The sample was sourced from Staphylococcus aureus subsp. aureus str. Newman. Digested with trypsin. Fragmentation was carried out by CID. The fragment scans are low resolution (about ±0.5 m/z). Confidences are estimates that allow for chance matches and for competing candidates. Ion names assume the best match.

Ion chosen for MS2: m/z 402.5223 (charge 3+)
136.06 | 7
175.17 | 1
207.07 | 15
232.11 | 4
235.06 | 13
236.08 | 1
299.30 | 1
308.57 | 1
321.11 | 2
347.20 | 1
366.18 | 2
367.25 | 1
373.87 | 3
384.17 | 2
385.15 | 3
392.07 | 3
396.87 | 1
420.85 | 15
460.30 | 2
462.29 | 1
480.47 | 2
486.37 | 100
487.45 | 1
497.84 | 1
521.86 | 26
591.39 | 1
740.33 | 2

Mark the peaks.
232.11: y2 +GR
460.30: y4 +LD
392.07: y6(2+) +WH
420.85: y7(2+) +G
486.37: y8(2+) +M
521.86: y9(2+) +A
235.06: b2 +YA
373.87: b6(2+)
207.07: a2

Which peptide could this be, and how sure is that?
YAMGWHLDGR, 0.99

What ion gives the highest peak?
mz=486.37; ion=y8(2+); description=the last 8 residues (MGWHLDGR), charge 2+